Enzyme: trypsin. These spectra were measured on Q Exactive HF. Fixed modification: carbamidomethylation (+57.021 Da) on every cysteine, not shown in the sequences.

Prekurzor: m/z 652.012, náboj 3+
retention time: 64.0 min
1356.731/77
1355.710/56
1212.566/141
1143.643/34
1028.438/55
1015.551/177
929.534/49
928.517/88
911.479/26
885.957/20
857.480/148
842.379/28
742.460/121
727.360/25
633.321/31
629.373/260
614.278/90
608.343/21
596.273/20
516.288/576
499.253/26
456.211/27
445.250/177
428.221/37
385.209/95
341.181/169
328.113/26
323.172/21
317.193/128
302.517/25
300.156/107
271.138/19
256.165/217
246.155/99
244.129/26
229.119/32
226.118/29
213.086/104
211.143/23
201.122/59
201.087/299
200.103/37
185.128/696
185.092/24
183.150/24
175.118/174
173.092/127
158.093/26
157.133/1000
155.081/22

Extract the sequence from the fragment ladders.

The precursor sits at m/z 652.012 with charge 3+, so the neutral mass is 1953.014 Da.

Here is the y series, read from the C-terminus and starting from water plus a proton (19.018):
y1 175.118: +156.100 = R
y2 246.155: +71.037 = A
y3 317.193: +71.038 = A
y4 445.250: +128.057 = Q
y5 516.288: +71.038 = A
y6 629.373: +113.085 = L/I
y7 742.460: +113.087 = L/I
y8 857.480: +115.020 = D
y9 928.517: +71.037 = A
y10 1015.551: +87.034 = S
y11 1143.643: +128.092 = K
y13 1355.710: +212.067 = a gap that could be D + P
From the final y ion to the whole peptide (MH+): 598.31 = an open gap

The b series goes from the N-terminus, and its starting value is a proton (1.007):
b2 185.128: +184.121 = a gap that could be A + L/I
b3 256.165: +71.037 = A
b4 385.209: +129.044 = E
b(n) 1212.566: +827.357 = an open gap

Across the two ladders, b 385.209 to the complement of y 1355.710: 214.11 = a gap that could be D + V

That gives <184.121>AE<214.11><212.067>KSADLLAQAAR; these steps do not settle the rest. Read L as L or I.

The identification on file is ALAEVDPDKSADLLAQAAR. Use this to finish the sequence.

184.121 Da is AL, whose residues add up to 184.121.
214.11 Da is VD, whose residues add up to 214.095.
212.067 Da is PD, whose residues add up to 212.080.
The peptide's calculated mass is 1953.017 Da.

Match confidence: 99%
Assignments: 175.12: y1 +R; 246.16: y2 +A; 317.19: y3 +A; 445.25: y4 +Q; 516.29: y5 +A; 629.37: y6 +L; 742.46: y7 +L; 857.48: y8 +D; 928.52: y9 +A; 1015.55: y10 +S; 1143.64: y11 +K; 1355.71: y13 +PD; 185.13: b2 +AL; 256.17: b3 +A; 385.21: b4 +E; 1212.57: b12; 158.09: y1-NH3; 428.22: y4-NH3; 727.36: y14-NH3++; 157.13: a2; 173.09: internal-AE-CO; 185.09: internal-DP-CO; 200.10: internal-AQ; 201.09: internal-AE; 201.12: internal-EV-CO; 213.09: internal-DP; 229.12: internal-EV; 244.13: internal-DK; 271.14: internal-AQA; 300.16: internal-AEV; 328.11: internal-DPD; 341.18: internal-PDK; 456.21: internal-DPDK; 499.25: internal-PDKSA; 614.28: internal-PDKSAD